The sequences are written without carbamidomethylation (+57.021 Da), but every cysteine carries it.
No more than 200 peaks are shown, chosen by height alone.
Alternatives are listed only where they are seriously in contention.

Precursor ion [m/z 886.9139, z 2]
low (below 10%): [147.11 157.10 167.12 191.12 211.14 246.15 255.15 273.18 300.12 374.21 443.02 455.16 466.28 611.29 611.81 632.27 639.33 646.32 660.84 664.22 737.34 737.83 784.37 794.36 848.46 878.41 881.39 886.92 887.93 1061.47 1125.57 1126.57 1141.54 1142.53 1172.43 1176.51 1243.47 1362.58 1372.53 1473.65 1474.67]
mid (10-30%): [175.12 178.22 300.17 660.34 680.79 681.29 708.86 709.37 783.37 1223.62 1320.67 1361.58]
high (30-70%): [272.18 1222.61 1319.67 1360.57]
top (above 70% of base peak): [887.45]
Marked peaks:
175.12 y1
246.15 y2
646.32 y6
783.37 y7
1061.47 y9
1176.51 y10
632.27 y11^2+
1360.57 y12
680.79 y12^2+
1473.65 y13
737.34 y13^2+
300.17 b2
881.39 y8-17
272.18 a2
878.41 precursor-17^2+
211.14 internal LP
300.12 internal PSD
273.18 a2 M+1
681.29 y12^2+ M+1
784.37 y7 M+1
1361.58 y12 M+1
1362.58 y12 M+2
1474.67 y13 M+1
Match: WILPSDYDHAEAEAR (prob. 0.99)
Elemental formula: C79H113N21O26; Monoisotopic mass: 1771.8166 Da; Mass error: -1.9 ppm; Bond coverage: 9 of 14; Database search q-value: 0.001; Protein match: Calumenin (CALU, O43852); Protein's organism: Homo sapiens; Precursor neutral mass: 1771.813 Da; Specificity: one end was not made by the enzyme; Order taken from the database: W1-I2, Y7-D8, A10-E13

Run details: The sample comes from Homo sapiens. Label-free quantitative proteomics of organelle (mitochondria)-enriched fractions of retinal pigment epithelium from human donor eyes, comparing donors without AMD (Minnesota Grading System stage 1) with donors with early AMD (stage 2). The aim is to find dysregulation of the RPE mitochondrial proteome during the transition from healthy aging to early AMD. Proteins were proteolysed with trypsin. The data come from Orbitrap Fusion Lumos.